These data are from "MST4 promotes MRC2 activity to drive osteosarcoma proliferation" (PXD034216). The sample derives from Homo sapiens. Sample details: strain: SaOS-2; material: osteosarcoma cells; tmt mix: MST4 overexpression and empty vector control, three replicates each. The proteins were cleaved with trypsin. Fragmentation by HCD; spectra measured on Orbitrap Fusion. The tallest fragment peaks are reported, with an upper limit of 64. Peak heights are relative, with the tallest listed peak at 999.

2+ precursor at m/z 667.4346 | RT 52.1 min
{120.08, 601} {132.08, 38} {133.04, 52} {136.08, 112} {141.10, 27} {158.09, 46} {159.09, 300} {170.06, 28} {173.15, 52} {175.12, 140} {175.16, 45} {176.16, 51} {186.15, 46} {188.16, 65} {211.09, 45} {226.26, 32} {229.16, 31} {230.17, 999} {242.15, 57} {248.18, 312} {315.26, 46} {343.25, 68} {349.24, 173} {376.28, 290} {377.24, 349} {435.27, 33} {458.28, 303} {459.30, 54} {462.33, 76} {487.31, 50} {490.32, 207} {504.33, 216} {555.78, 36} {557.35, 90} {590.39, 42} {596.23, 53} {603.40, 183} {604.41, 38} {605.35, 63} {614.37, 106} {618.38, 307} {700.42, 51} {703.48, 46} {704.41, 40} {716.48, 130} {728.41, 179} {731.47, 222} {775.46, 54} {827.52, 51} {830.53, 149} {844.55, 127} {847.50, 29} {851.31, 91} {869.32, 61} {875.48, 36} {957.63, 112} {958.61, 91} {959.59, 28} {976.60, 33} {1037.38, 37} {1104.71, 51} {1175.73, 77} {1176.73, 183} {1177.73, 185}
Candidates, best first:
* (tmt)-FIQLVQK(tmt): 99%
PTMs: a TMT 6/10/11-plex tag on the N-terminus and a TMT 6/10/11-plex tag on K7
Molecular formula: C58[13C]8H110N12[15N]2O14
Calculated mass: 1332.8535 Da
Intensity explained: 55%
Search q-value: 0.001
Protein: E3 ubiquitin-protein ligase HECTD3 (HECTD3, Q5T447)
Taxon: Homo sapiens
Stretches of unproven order: none
Assigned peaks:
376.28 → y1
504.33 → y2
603.40 → y3
716.48 → y4
844.55 → y5
957.63 → y6
377.24 → b1
490.32 → b2
618.38 → b3
731.47 → b4
830.53 → b5
487.31 → y2-NH3
827.52 → y5-NH3
349.24 → a1
462.33 → a2
590.39 → a3
242.15 → int IQ
120.08 → immonium F
230.17 → intact tag